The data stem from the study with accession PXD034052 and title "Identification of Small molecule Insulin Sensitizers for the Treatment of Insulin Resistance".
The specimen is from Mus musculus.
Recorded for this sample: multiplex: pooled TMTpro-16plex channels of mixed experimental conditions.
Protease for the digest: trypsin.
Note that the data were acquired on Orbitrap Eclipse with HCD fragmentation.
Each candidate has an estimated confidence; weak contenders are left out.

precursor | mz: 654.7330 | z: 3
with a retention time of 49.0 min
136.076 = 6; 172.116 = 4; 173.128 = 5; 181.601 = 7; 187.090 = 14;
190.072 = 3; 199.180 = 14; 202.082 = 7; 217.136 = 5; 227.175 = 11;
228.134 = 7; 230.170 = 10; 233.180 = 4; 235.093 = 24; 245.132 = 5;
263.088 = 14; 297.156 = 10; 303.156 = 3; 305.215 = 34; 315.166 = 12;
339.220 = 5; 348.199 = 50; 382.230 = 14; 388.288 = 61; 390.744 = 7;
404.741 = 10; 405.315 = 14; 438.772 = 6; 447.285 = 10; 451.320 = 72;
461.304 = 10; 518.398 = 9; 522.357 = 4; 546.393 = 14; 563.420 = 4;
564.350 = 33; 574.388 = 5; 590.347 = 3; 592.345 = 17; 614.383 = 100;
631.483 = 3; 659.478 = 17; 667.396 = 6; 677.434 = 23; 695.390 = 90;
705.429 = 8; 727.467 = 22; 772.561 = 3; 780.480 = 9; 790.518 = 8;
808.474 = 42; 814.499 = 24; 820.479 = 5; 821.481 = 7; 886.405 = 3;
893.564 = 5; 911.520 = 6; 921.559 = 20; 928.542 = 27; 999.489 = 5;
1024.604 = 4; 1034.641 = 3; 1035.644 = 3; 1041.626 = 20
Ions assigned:
451.320: y1 +K[TMTpro]
614.383: y2 +Y
727.467: y3 +L
814.499: y4 +S
928.542: y5 +N
1041.626: y6 +I
263.088: b2 +MM
695.390: b3 +K[TMTpro]
348.199: b3²⁺
808.474: b4 +L
404.741: b4²⁺
921.559: b5 +I
1034.641: b6 +I
911.520: y5-NH3
1024.604: y6-NH3
235.093: a2
667.396: a3
780.480: a4
893.564: a5
199.180: int(LI-CO)
202.082: int(NS)
227.175: int(LI)
228.134: int(IN)
297.156: int(INS-H2O)
315.166: int(INS)
518.398: int(K[TMTpro]L-CO)
546.393: int(K[TMTpro]L)
564.350: int(MK[TMTpro])
659.478: int(K[TMTpro]LI)
677.434: int(MK[TMTpro]L)
772.561: int(K[TMTpro]LII)
790.518: int(MK[TMTpro]LI)
136.076: Y immonium
305.215: intact tag
1035.644: b6 isotope
Sequence: MMK[TMTpro]LIINSLYK[TMTpro] (prob. 99%)
Calculated mass: 1961.1703 Da | Error: +3.5 ppm | Share of listed intensity explained: 75% | Cleavages seen: 9 of 10 | From protein: Endoplasmin (Hsp90b1, P08113) | Position in protein: 85-95 | Protein's organism: Mus musculus | Precursor neutral mass: 1961.177 Da | Order taken from the database: none